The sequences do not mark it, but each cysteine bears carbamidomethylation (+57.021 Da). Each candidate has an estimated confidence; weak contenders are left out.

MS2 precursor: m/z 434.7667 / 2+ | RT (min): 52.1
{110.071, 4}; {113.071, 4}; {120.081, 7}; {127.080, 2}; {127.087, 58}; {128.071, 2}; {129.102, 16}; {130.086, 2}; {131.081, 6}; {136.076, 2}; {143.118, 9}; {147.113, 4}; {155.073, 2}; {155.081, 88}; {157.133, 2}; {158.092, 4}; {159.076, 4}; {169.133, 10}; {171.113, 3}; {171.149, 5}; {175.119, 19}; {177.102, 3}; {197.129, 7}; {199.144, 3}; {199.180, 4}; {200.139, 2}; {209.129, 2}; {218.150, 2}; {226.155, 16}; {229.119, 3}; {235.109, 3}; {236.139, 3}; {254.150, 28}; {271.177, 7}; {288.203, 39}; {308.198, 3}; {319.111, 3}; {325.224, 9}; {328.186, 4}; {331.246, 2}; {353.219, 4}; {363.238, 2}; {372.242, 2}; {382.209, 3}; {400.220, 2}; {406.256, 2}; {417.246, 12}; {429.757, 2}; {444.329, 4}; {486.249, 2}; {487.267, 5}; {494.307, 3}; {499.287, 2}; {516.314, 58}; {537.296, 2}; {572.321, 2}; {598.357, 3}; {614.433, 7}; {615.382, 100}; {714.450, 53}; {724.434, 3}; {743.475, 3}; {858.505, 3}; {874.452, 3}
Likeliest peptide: GPVVVEIR (99%)
Chemical formula: C39H69N11O11; Theoretical neutral mass: 867.5178 Da; Error: +1.2 ppm; Explained intensity: 80%; Backbone bonds with an ion: 7 of 7; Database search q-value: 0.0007; Measured neutral mass: 867.519 Da
Peak identities: a(2) (127.087), b(2) (155.081), y(1)-17 (158.092), PV-28 internal (169.133), VV-28 internal (171.149), y(1) (175.119), PV internal (197.129), VV internal (199.144), a(3) (226.155), VE internal (229.119), b(3)-18 (236.139), b(3) (254.150), y(2)-17 (271.177), y(2) (288.203), y(5)(2+) (308.198), a(4) (325.224), VVE internal (328.186), b(4) (353.219), y(3)-17 (400.220), y(7)(2+) (406.256), y(3) (417.246), y(4)-17 (499.287), y(4) (516.314), y(5)-17 (598.357), y(5) (615.382), y(6) (714.450)

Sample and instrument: Proteolysis: trypsin. Instrument: Orbitrap Exploris 480, HCD.